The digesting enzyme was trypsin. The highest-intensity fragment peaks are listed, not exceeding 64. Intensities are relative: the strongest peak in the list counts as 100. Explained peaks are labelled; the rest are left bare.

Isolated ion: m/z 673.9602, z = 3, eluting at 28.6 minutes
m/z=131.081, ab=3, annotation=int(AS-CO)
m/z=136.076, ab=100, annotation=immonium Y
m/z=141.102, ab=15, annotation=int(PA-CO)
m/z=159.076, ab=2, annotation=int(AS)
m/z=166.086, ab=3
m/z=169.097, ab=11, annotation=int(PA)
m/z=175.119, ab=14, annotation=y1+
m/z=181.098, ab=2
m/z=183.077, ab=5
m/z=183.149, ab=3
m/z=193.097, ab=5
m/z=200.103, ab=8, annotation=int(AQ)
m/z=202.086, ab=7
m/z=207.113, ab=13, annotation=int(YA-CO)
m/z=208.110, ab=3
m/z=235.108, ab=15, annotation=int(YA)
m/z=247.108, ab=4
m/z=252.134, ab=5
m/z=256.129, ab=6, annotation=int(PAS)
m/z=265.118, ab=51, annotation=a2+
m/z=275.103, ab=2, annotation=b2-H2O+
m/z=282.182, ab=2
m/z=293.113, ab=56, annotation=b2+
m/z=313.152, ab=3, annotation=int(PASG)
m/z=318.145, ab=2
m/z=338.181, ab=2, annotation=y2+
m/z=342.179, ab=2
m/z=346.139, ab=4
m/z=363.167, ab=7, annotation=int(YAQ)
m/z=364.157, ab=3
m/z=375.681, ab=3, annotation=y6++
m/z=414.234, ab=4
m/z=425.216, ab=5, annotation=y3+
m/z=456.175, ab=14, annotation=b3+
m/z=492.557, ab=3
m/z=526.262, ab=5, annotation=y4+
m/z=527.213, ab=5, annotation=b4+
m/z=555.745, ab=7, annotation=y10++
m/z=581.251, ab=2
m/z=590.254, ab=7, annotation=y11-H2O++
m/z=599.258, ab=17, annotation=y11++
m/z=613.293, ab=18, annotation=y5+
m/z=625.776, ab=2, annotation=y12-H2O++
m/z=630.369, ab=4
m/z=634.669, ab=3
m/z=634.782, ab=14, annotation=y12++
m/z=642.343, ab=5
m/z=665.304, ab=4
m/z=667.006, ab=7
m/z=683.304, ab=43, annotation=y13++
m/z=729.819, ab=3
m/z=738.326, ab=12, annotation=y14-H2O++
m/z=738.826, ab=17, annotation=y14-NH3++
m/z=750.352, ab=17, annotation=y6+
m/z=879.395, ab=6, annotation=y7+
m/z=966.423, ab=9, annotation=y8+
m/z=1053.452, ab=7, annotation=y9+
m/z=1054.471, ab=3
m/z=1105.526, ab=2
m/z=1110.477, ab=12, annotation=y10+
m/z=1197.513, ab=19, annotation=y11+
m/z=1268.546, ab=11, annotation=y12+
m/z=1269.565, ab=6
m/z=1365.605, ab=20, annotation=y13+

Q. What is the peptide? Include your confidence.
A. YEYAQPASGSSEHSTSYR
Certainty: 99%

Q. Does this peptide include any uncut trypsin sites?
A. The peptide contains none.